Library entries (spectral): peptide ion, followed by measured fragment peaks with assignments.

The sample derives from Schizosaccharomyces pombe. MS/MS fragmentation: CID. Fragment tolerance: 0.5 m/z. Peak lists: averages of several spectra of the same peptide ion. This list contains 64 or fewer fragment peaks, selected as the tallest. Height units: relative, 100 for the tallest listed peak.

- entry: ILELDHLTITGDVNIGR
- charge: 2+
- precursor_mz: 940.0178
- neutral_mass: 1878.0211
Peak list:
459.40 / 7 = y4
558.30 / 56 = y5
559.50 / 11
608.40 / 7
639.40 / 6 = y12-H2O^2
648.50 / 13 = y12^2
673.50 / 12 = y6
693.40 / 9 = a6
721.30 / 31 = b6
722.50 / 10
730.40 / 30 = y7
753.40 / 8 = y14-H2O^2
762.40 / 6 = y14^2
766.80 / 8
806.50 / 17 = a7
818.00 / 11 = y15-H2O^2
822.30 / 6
827.00 / 9 = y15^2
831.50 / 80 = y8
832.40 / 17 = y8 isotope
834.50 / 41 = b7
835.50 / 15 = b7 isotope
883.60 / 6 = y16^2
891.00 / 6
912.80 / 12
914.60 / 6
917.60 / 28 = b8-H2O
918.30 / 16
921.70 / 23
922.70 / 33
924.60 / 7
925.90 / 7
927.80 / 10
928.10 / 12
931.10 / 39 = precursor-H2O^2
986.60 / 7
1012.50 / 6
1027.60 / 7 = y10-H2O
1030.60 / 24 = b9-H2O
1031.70 / 7 = b9-H2O isotope
1045.60 / 100 = y10
1046.50 / 36 = y10 isotope
1047.60 / 7
1048.70 / 18 = b9
1049.70 / 8 = b9 isotope
1131.60 / 14 = b10-H2O
1132.70 / 7 = b10-H2O isotope
1140.60 / 6 = y11-H2O
1149.70 / 8 = b10
1158.60 / 45 = y11
1159.60 / 18 = y11 isotope
1181.70 / 19
1250.40 / 14
1277.80 / 7 = y12-H2O
1295.60 / 34 = y12
1296.60 / 16 = y12 isotope
1303.70 / 9 = b12-H2O
1321.70 / 29 = b12
1322.60 / 9 = b12 isotope
1410.80 / 15 = y13
1411.80 / 8 = y13 isotope
1420.70 / 9 = b13
1421.80 / 6 = b13 isotope
1647.80 / 8 = b15
Match confidence: 99%

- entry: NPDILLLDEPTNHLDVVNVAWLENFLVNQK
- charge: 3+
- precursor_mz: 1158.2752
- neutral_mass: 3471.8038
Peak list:
372.30 / 2 = y3-NH3
389.20 / 9 = y3
488.40 / 6 = y4
601.40 / 3 = y5
748.50 / 2 = y6
862.50 / 5 = y7
894.50 / 3 = b8
950.20 / 3 = b17^2
991.50 / 8 = y8
992.50 / 3 = y8 isotope
999.60 / 2
1007.10 / 3 = b18^2
1046.90 / 2
1048.00 / 2
1056.60 / 13 = b19^2
1083.60 / 3
1087.50 / 2
1092.20 / 11 = b20^2
1104.70 / 6 = y9
1105.70 / 2 = y9 isotope
1176.70 / 2
1185.30 / 6 = b21^2
1225.60 / 3 = y21^2
1232.50 / 3
1241.80 / 11 = b22^2
1242.30 / 6
1273.60 / 2 = y10-NH3
1281.70 / 2
1290.40 / 10 = y22^2
1291.80 / 3
1297.50 / 2
1306.30 / 8 = b23^2
1326.60 / 2
1354.20 / 2
1361.80 / 6 = y11
1362.90 / 4 = y11 isotope
1363.60 / 3
1404.00 / 2
1423.00 / 3
1428.20 / 5
1436.80 / 15 = b25^2
1460.80 / 3
1475.60 / 2
1484.70 / 6
1486.20 / 4
1493.20 / 28 = b26^2
1494.10 / 13
1499.90 / 2
1525.80 / 3
1528.10 / 2
1534.40 / 21
1534.90 / 10
1542.90 / 100 = b27^2
1543.80 / 40
1574.70 / 2
1575.70 / 3
1591.10 / 5
1599.90 / 15 = b28^2
1600.70 / 8
1655.20 / 3
1664.30 / 9 = b29^2
1665.10 / 4
1799.70 / 2
1899.10 / 2 = b17
Match confidence: 99%

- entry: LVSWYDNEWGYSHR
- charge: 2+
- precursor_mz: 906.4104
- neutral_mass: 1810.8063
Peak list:
312.20 / 5 = y2
399.30 / 21 = y3
562.30 / 11 = y4
619.30 / 56 = y5
620.40 / 13 = y5 isotope
663.90 / 16 = y10^2
690.40 / 5
746.20 / 6
748.30 / 11
757.10 / 25 = y11^2
758.00 / 6
764.60 / 9
774.40 / 7
777.30 / 7
778.30 / 7
782.20 / 5
787.40 / 6 = y6-H2O
791.60 / 25
792.50 / 10
795.40 / 5
800.50 / 100 = y12^2
801.40 / 26
805.40 / 60 = y6
806.40 / 17 = y6 isotope
807.30 / 5
817.60 / 13
833.20 / 6
847.30 / 5
849.60 / 9
850.10 / 8 = y13^2
861.00 / 8
862.40 / 9
870.60 / 7
871.20 / 7
873.30 / 6
874.60 / 5
876.40 / 5
879.10 / 7
880.20 / 6
934.40 / 12 = y7
935.50 / 8 = y7 isotope
964.00 / 5
990.30 / 8
1007.10 / 7
1031.40 / 5 = y8-NH3
1048.40 / 54 = y8
1049.50 / 28 = y8 isotope
1050.60 / 6
1146.30 / 6
1163.50 / 47 = y9
1164.40 / 21 = y9 isotope
1176.30 / 6
1193.00 / 6
1309.60 / 8 = y10-NH3
1326.50 / 45 = y10
1327.50 / 23 = y10 isotope
1328.60 / 6
1396.20 / 7
1414.50 / 5
1512.30 / 5
1599.70 / 12 = y12
1600.60 / 10 = y12 isotope
1637.70 / 5 = b13
1638.40 / 7
Match confidence: 99%

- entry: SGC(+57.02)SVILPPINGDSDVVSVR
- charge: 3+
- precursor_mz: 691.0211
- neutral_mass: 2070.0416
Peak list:
361.30 / 2
460.30 / 4 = y4
491.10 / 1
524.40 / 4 = y10^2
586.30 / 1
587.20 / 1
604.30 / 6 = b6
609.80 / 1
629.30 / 1
638.10 / 1
655.20 / 1
660.70 / 2
663.80 / 1
669.20 / 7
670.10 / 2
672.50 / 5
673.60 / 3
674.50 / 3
675.60 / 1
677.80 / 100 = y13^2
679.10 / 19
681.60 / 6
682.80 / 2
699.30 / 7
700.30 / 1
717.30 / 27 = b7
718.40 / 5 = b7 isotope
734.40 / 11 = y14^2
734.90 / 7
761.60 / 1
782.50 / 2
786.50 / 1
791.20 / 11 = y15^2
806.40 / 4 = b16^2
814.30 / 1
840.70 / 1
843.20 / 1
851.40 / 1
856.00 / 4 = b17^2
933.40 / 2
940.10 / 2
1023.90 / 1
Match confidence: 99%

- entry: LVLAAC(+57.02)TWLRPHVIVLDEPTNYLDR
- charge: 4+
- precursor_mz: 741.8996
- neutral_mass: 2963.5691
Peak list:
403.30 / 7 = y3
430.60 / 12
439.70 / 16 = y7^2
477.80 / 4
486.40 / 5
544.10 / 3
566.40 / 7 = y4
567.40 / 4
653.90 / 4
680.40 / 10 = y5
684.50 / 6
696.60 / 5
698.20 / 4
703.70 / 4
706.20 / 4
709.80 / 4
710.30 / 4
716.00 / 8
723.30 / 4
723.90 / 8
729.00 / 21 = b19^3
729.90 / 6
733.00 / 39
733.80 / 3
759.50 / 5 = b13^2
762.40 / 5
774.10 / 4
781.30 / 5 = y6
788.90 / 3
791.30 / 12
792.40 / 4
794.70 / 6
815.90 / 9 = b14^2
817.30 / 3
849.20 / 8
855.00 / 21 = b22^3
860.50 / 10 = y7-H2O
861.70 / 6
862.50 / 4
865.40 / 7
869.10 / 4
870.40 / 4
873.80 / 7
874.60 / 6
878.40 / 7 = y7
879.10 / 3
882.30 / 4
906.70 / 12
912.50 / 23
918.60 / 4
922.10 / 13 = b16^2
927.30 / 4
930.90 / 4
938.20 / 11
938.80 / 4
940.70 / 3
979.80 / 40 = b17^2
980.50 / 5
988.40 / 8
1029.60 / 3
1032.50 / 4
1044.20 / 100 = b18^2
1045.10 / 10
1126.20 / 8
Match confidence: 99%

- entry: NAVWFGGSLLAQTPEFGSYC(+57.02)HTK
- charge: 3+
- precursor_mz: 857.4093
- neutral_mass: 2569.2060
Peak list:
285.20 / 2 = b3
471.10 / 2
618.40 / 2
663.90 / 3 = y11^2
675.10 / 1
718.80 / 2 = y12-H2O^2
727.90 / 2
729.90 / 2
763.20 / 6
764.20 / 2
789.90 / 2
795.80 / 6
801.90 / 2
818.00 / 2
818.90 / 2
819.90 / 5 = y14^2
822.50 / 3
824.40 / 1
825.20 / 2
831.00 / 5
831.80 / 1
836.40 / 3
839.50 / 4
840.10 / 4
844.70 / 3
845.70 / 4
846.90 / 2
848.20 / 2
873.00 / 2
876.70 / 2
915.50 / 2
920.00 / 2 = y16^2
947.00 / 2
948.50 / 5 = y17^2
949.60 / 2
956.50 / 2
957.90 / 2
968.10 / 2
977.00 / 24 = y18^2
977.70 / 3
979.20 / 1
990.70 / 2
1004.60 / 2
1005.60 / 2
1025.10 / 2
1029.90 / 2
1031.30 / 2
1041.70 / 3
1045.30 / 3
1048.60 / 1
1050.40 / 29 = y19^2
1051.20 / 16
1075.80 / 2
1134.70 / 5 = y20-H2O^2
1135.10 / 3
1142.70 / 2
1143.80 / 100 = y20^2
1144.80 / 4
1193.30 / 19 = y21^2
1194.30 / 5
1225.50 / 1
1226.30 / 1
1244.60 / 1
1326.70 / 2
Match confidence: 99%